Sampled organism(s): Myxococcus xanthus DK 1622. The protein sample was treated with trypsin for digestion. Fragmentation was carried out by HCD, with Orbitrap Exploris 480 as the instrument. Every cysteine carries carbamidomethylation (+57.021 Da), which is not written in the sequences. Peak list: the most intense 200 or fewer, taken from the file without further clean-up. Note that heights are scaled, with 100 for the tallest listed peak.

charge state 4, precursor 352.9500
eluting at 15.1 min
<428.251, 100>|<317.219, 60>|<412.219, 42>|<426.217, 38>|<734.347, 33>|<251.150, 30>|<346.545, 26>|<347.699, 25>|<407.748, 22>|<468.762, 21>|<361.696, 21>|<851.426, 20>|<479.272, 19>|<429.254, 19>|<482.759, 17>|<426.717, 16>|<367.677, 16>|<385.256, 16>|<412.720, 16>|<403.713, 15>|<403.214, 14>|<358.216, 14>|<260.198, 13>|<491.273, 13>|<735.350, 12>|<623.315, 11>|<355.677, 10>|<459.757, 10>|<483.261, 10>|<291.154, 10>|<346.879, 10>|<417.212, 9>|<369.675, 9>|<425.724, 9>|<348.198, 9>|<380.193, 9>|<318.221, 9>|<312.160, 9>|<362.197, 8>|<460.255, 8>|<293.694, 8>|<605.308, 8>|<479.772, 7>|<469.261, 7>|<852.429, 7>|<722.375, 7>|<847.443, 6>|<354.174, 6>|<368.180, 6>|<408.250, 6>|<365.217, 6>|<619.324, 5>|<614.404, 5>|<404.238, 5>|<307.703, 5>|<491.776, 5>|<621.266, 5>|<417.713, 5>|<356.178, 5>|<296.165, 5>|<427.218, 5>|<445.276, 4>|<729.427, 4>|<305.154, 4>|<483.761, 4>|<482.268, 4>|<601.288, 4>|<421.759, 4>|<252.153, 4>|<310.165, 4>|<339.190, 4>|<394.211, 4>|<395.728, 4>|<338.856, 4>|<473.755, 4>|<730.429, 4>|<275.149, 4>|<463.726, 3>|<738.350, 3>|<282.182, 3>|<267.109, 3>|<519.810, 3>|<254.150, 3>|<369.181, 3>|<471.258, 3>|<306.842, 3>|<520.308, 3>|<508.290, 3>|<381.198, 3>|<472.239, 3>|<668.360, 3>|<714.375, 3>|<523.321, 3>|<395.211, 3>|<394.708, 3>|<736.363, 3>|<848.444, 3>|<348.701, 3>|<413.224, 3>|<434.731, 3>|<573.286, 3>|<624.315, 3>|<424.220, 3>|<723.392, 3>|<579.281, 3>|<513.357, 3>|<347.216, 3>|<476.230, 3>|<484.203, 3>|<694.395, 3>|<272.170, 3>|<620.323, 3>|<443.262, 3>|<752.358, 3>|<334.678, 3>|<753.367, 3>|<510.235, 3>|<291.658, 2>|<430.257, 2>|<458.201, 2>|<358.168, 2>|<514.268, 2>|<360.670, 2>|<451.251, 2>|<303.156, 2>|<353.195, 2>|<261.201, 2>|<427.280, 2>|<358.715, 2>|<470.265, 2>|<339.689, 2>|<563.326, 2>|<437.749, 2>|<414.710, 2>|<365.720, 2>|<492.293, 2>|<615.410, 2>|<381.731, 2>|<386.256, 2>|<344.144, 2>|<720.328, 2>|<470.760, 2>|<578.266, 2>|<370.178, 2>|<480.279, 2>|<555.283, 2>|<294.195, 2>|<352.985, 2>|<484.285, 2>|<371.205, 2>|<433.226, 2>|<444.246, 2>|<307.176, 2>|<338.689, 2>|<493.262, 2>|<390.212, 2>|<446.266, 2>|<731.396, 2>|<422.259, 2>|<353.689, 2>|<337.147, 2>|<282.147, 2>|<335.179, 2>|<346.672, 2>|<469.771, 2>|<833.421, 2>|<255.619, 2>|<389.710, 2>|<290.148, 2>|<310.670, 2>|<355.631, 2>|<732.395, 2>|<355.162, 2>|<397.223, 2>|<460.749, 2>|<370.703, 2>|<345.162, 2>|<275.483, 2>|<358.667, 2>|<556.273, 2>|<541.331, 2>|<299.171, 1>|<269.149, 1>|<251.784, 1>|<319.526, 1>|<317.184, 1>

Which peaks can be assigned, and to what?
428.251 (y4-NH3); 317.219 (y3); 426.217 (b7++); 251.150 (b2); 361.696 (b6++); 851.426 (b7); 429.254 (y4-NH3 13C); 482.759 (b8++); 426.717 (b7++ 13C); 260.198 (y2); 623.315 (b5); 483.261 (b8++ 13C); 417.212 (b7-H2O++); 380.193 (b3); 318.221 (y3 13C); 312.160 (b5++); 362.197 (b6++ 13C); 605.308 (b5-H2O); 852.429 (b7 13C); 417.713 (b7-H2O++ 13C); 427.218 (b7++ 13C2); 445.276 (y4); 483.761 (b8++ 13C2); 252.153 (b2 13C); 473.755 (b8-H2O++); 267.109 (int HE); 508.290 (b4); 381.198 (b3 13C); 472.239 (int EKDV); 624.315 (b5 13C); 510.235 (int HEKD); 430.257 (y4-NH3 13C2); 451.251 (y8++); 303.156 (b5-H2O++); 261.201 (y2 13C); 470.265 (precursor+++); 344.144 (int DVE); 833.421 (b7-H2O); 541.331 (y5-NH3); 299.171 (int LQG)

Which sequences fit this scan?
IHEKDVELQGLK
Confidence: firm
Close rivals: none close

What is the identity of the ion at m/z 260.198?
Identity of m/z 260.198: y2 - the last 2 residues (LK), charge 1+.